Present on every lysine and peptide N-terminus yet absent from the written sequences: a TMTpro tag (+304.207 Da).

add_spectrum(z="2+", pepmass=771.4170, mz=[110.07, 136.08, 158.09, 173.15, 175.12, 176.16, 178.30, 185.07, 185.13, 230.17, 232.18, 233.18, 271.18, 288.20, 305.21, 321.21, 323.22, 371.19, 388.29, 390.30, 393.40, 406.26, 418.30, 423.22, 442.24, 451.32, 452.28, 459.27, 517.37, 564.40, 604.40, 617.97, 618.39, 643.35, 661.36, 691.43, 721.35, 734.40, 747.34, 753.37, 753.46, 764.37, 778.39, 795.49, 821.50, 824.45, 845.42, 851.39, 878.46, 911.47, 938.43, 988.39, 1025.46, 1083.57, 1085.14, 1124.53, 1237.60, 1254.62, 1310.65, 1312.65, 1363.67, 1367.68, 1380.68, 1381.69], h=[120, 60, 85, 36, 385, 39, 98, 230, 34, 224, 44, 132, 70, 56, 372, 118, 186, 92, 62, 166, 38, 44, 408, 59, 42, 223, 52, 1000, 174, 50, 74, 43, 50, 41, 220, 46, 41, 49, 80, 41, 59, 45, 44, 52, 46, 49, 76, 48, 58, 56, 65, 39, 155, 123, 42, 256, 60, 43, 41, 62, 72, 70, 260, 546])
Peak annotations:
m/z 175.12: y1
m/z 288.20: y2
m/z 459.27: y4
m/z 764.37: y6
m/z 851.39: y7
m/z 938.43: y8
m/z 1025.46: y9
m/z 1124.53: y10
m/z 418.30: b1
m/z 517.37: b2
m/z 604.40: b3
m/z 691.43: b4
m/z 1083.57: b7
m/z 1254.62: b9
m/z 158.09: y1-NH3
m/z 271.18: y2-NH3
m/z 442.24: y4-NH3
m/z 747.34: y6-NH3
m/z 1237.60: b9-NH3
m/z 390.30: a1
m/z 305.21: whole tag
Shortlist: {"IVSSSW(+3.99)DGNLR": 0.90}
Mods: oxidation to kynurenine on W6
Precursor mass error: +1.6 ppm
Intensity explained: 48%
Cleavages seen: 8 of 10
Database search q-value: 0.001
Source protein: DDB1- and CUL4-associated factor 11 (Dcaf11, Q91VU6)
Taxon: Mus musculus
Order not shown by the fragments: W6-D7, G8-N9

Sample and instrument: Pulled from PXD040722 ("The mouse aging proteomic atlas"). The sample was sourced from Mus musculus. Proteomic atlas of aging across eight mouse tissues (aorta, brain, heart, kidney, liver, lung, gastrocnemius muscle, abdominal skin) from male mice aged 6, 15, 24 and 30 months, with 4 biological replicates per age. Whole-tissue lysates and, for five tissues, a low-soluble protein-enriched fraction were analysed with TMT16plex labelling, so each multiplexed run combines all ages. Experimental condition: strain: C57BL/6J; genotype: wild type; mixed in run: ages 6, 15, 24 and 30 months. Digestion enzyme: trypsin. The instrument in this experiment was Orbitrap Fusion Lumos.